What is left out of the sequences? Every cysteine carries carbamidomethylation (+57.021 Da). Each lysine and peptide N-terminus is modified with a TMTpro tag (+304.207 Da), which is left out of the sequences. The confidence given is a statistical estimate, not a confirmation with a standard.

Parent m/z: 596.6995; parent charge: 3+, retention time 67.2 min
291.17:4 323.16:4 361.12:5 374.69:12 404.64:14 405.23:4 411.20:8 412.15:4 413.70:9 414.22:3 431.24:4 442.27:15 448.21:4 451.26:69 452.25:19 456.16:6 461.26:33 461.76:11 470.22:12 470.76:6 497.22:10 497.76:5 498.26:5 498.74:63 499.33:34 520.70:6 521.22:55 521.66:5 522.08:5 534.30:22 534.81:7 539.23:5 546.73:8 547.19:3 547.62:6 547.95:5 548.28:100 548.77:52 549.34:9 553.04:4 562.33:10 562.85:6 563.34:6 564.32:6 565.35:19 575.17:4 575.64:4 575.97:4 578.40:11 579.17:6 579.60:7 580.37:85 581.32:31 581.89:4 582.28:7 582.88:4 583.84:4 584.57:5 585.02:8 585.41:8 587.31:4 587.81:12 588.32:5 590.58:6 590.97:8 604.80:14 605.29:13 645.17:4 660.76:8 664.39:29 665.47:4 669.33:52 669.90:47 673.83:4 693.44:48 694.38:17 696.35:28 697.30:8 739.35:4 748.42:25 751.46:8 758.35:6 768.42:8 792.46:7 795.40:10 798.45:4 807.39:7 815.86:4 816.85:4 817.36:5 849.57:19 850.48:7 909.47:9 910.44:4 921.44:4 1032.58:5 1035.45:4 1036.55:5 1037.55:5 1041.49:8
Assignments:
451.26 y1
580.37 y2
693.44 y3
792.46 y4
849.57 y5
581.89 y8++
442.27 b1
739.35 b4
413.70 b5++
470.22 b6++
498.74 b7++
548.28 b8++
604.80 b9++
669.33 b10++
562.33 y2-H2O
461.26 b6-H2O++
452.25 y1 isotope
581.32 y2 isotope
694.38 y3 isotope
850.48 y5 isotope
Sequence: HPSLSIGVLEK
Chance of being right: 99%
Also possible: none found
PTMs: only the fixed ones | Chemical formula: C69[13C]14H140N16[15N]4O22 | Calculated monoisotopic mass: 1787.0802 Da | Share of listed intensity explained: 45% | Bond coverage: 9 of 10 | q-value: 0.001 | Protein's organism: Homo sapiens | Observed mass: 1787.077 Da | Order not shown by the fragments: P2-S3

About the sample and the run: Material from Homo sapiens was analysed. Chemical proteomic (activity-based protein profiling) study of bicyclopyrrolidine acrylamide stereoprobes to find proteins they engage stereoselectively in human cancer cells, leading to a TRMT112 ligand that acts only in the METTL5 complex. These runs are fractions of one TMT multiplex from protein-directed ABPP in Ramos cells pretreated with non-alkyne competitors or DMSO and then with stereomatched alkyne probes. The sample: strain: Ramos; material: cells; extract: streptavidin enrichment of probe-labelled proteins (protein-directed ABPP); method: TMT multiplex, MS3, Orbitrap; multiplexed conditions: DMSO or competitors FWG-1A, FWG-1B, FWG-2A, FWG-2B (50 µM, 3 h) followed by alkyne probes FWG-3A, FWG-3B, FWG-4A, FWG-4B (10 µM, 1 h); fraction: 09. Proteins were subjected to digestion with trypsin. The technique used to fragment the peptides was CID. MS2 resolution: low (0.5 m/z tolerance).